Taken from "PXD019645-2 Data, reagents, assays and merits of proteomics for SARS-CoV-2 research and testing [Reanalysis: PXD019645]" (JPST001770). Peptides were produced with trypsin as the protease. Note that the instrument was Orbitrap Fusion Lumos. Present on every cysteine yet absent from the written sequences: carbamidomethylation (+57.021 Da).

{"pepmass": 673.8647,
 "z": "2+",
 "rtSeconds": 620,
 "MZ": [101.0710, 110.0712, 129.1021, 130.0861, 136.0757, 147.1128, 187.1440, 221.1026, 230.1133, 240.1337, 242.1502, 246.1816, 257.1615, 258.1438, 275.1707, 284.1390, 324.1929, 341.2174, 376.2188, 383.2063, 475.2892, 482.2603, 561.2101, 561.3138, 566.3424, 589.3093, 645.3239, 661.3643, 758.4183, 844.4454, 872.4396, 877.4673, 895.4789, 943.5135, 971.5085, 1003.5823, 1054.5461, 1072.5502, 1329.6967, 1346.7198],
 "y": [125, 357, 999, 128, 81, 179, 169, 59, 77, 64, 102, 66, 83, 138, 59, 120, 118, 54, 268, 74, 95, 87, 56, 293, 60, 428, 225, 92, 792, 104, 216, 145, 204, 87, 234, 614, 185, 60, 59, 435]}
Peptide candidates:
1) [Gln->pyro-Glu]-QVLQHPWVTQK [0.99]
PTMs: cyclisation to pyroglutamate on the N-terminus
Formula: C63H95N17O16
Precursor error: +0.4 ppm
Intensity explained: 80%
Bond coverage: 8 of 10
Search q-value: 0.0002
Order not shown by the fragments: Q1-L3
Matched peaks:
* 101.0710 = imm(Q)
* 110.0712 = imm(H)
* 129.1021 = y1-H2O
* 130.0861 = y1-NH3
* 147.1128 = y1
* 230.1133 = int(TQ)
* 242.1502 = int(LQ)
* 257.1615 = y2-H2O
* 258.1438 = y2-NH3
* 275.1707 = y2
* 284.1390 = int(PW)
* 324.1929 = b3
* 341.2174 = int(VLQ)
* 376.2188 = y3
* 383.2063 = int(PWV)
* 475.2892 = y4
* 561.3138 = a5
* 589.3093 = b5
* 661.3643 = y5
* 758.4183 = y6
* 844.4454 = a7
* 872.4396 = b7
* 877.4673 = y7-H2O
* 895.4789 = y7
* 943.5135 = a8
* 971.5085 = b8
* 1054.5461 = b9-H2O
* 1072.5502 = b9
* 1346.7198 = precursor